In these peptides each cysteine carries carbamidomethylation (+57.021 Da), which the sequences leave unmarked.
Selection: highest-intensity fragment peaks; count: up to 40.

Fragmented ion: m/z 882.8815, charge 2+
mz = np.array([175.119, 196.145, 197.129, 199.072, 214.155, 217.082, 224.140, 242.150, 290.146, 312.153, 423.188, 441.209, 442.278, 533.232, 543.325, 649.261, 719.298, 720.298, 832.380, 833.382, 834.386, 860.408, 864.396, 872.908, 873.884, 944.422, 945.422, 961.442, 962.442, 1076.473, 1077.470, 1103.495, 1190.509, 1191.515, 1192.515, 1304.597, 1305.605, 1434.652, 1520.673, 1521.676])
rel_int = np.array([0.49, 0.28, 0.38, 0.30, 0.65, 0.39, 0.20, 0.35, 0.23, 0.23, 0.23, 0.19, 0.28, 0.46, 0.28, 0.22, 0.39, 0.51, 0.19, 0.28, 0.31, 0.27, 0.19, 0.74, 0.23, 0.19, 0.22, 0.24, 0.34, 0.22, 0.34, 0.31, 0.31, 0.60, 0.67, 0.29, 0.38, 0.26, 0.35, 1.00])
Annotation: y1 (175.119) | y10 (1103.495) | y4 (442.278) | y5 (543.325) | y8 (860.408) | precursor-H2O++ (873.884)
Rank 1: QMECLNESDDTPLGR
Match probability: 90%
Lower-ranked matches: none close
Modified residues: only the fixed ones
Chemical formula: C69H113N21O29S2
Calculated mass: 1763.7454 Da
Matched intensity: 13%

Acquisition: Protease used: trypsin. The fragments were produced by HCD.